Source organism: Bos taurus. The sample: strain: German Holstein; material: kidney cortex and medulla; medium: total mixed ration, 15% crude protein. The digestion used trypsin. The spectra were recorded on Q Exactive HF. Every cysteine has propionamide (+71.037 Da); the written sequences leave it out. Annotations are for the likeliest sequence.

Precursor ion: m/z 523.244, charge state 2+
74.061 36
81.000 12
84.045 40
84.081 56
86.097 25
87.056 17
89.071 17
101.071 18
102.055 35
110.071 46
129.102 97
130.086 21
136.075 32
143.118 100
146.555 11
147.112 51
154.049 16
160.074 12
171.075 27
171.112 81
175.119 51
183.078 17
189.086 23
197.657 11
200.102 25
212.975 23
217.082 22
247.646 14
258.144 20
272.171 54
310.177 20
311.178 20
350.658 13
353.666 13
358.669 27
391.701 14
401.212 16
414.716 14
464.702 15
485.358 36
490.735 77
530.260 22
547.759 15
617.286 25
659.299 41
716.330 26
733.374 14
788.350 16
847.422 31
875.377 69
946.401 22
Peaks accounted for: 175.12 [y1 +R]; 272.17 [y2 +P]; 401.21 [y3 +E]; 530.26 [y4 +E]; 659.30 [y5 +E]; 788.35 [y6 +E]; 875.38 [y7 +S]; 946.40 [y8 +A]; 171.11 [b2 +VA]; 258.14 [b3 +S]; 464.70 [y8-H2O++]; 143.12 [a2]; 84.05 [immonium E-H2O]; 102.06 [immonium E]
ID: VASEEEEPR
Posterior probability: 0.99
PTMs: none; Chemical formula: C42H68N12O19; Monoisotopic mass: 1044.4724 Da; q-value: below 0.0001; Protein: CapZ-interacting protein (RCSD1, Q3ZBT0); Position in protein: 292-300; Species: Bos taurus; Order taken from the database: none